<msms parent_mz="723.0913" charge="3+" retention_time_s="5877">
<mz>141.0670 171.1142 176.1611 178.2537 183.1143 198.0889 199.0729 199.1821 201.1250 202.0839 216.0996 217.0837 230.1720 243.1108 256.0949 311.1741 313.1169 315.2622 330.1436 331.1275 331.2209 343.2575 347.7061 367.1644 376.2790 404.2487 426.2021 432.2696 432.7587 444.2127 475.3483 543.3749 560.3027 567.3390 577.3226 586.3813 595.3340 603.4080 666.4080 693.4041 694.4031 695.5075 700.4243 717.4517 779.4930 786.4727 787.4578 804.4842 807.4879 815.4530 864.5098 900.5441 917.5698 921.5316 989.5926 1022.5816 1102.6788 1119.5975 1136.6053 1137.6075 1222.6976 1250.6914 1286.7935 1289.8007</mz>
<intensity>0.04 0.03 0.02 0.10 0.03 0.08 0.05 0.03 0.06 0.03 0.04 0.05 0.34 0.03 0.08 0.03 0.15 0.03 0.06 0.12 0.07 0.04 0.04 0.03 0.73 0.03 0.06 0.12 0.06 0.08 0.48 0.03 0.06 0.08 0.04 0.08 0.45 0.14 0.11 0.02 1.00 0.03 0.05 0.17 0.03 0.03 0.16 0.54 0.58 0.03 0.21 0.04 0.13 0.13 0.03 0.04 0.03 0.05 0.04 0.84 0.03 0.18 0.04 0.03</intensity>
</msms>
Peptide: (tmt)-TTYVLGGTDLISNQVK(tmt)
Match probability: 99%
Elemental formula: C91[13C]8H165N21[15N]2O30
Calculated mass: 2166.2302 Da
Error: +10.1 ppm
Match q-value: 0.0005
Protein: Ig domain protein group 2 domain protein (Dhaf_4476, B8FWI0)
Protein's organism: Desulfitobacterium hafniense
Order not shown by the fragments: none
Peaks accounted for: b4 694.4031; b9 1137.6075; y1 376.2790; b5 807.4879; y5 804.4842; y2 475.3483; b3 595.3340; intact tag 230.1720; b6 864.5098; b10 1250.6914; y4 717.4517; y5-NH3 787.4578; y3 603.4080; y6 917.5698; b7 921.5316; internal-GGTD 331.1275; b2 432.2696; a4 666.4080; y3-NH3 586.3813; internal-GGT-H2O 198.0889; a3 567.3390; b1 331.2209; internal-IS 201.1250; internal-SNQ 330.1436; b9-H2O 1119.5975; y4-NH3 700.4243; internal-TD-H2O 199.0729; internal-TD 217.0837; b8 1022.5816; y6-NH3 900.5441; b3-H2O 577.3226; internal-GGT 216.0996; a10 1222.6976; internal-SN 202.0839; internal-IS-H2O 183.1143; internal-LG 171.1142; y5-H2O 786.4727; a5 779.4930; internal-NQ 243.1108

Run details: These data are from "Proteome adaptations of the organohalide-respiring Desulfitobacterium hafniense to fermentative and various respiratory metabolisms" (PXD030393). Source species: Desulfitobacterium hafniense DCB-2. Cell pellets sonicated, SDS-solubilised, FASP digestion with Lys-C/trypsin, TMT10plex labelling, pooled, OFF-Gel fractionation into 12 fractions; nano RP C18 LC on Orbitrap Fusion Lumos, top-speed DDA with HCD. Sample details: strain: DCB-2; material: cells; extract: OFF-Gel peptide fraction; fraction: 06. The digestion used trypsin. MS2 spectra: HCD, acquired on Orbitrap Fusion Lumos.